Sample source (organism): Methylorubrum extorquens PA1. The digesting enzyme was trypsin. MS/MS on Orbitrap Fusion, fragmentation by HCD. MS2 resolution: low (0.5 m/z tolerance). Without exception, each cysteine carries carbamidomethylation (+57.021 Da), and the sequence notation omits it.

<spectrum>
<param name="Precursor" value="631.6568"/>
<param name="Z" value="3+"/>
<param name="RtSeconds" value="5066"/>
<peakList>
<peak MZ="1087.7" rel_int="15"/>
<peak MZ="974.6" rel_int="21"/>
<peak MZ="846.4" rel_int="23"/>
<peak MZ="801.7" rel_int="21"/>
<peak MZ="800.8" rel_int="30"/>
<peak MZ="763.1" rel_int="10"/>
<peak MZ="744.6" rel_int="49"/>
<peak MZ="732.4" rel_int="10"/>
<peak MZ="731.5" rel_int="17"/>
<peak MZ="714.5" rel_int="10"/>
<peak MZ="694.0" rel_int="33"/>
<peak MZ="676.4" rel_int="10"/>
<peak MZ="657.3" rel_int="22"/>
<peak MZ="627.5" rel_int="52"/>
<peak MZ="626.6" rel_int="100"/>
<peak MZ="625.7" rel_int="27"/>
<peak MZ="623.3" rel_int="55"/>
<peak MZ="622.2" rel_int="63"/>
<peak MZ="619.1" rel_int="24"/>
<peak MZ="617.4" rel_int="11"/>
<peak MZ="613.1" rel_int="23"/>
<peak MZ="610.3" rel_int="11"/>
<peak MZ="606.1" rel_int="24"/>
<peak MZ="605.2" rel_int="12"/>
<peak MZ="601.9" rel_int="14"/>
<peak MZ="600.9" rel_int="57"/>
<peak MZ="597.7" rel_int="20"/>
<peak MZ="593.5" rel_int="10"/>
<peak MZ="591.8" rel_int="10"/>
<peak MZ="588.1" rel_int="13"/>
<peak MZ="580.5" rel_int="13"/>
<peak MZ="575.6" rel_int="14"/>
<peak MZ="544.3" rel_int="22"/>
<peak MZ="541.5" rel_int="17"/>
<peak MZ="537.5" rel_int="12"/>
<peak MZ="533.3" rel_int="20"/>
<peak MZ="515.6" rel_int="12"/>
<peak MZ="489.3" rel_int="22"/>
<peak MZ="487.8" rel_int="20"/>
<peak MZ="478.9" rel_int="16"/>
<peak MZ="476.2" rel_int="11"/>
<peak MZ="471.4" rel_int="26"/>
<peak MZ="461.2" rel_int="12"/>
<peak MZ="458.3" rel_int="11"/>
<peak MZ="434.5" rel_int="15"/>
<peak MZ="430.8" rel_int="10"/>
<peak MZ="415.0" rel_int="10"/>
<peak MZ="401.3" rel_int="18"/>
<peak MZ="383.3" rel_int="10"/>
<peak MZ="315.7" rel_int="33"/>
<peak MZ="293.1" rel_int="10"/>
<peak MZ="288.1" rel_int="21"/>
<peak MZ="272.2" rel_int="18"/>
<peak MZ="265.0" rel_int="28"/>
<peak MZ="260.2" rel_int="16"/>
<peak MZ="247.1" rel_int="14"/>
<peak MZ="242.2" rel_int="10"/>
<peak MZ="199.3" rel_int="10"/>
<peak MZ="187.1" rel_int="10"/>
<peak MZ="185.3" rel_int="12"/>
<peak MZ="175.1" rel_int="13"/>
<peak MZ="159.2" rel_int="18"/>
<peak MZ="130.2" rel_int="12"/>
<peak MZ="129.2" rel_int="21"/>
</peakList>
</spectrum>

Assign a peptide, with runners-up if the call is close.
{"EYITWLLKDTPGWDR": "99%"}

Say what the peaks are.
175.1 is y(1); 476.2 is y(3); 533.3 is y(4); 315.7 is y(5)^2; 731.5 is y(6); 846.4 is y(7); 974.6 is y(8); 487.8 is y(8)^2; 1087.7 is y(9); 544.3 is y(9)^2; 600.9 is y(10)^2; 694.0 is y(11)^2; 744.6 is y(12)^2; 800.8 is y(13)^2; 293.1 is b(2); 272.2 is y(2)-18; 458.3 is y(3)-18; 489.3 is b(4)-18; 625.7 is precursor-18^3; 159.2 is W immonium; 732.4 is y(6) M+1

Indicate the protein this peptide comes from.
L,D-transpeptidase family protein (KEC54_08040, A0A1P8QIM4), residues 340 to 354.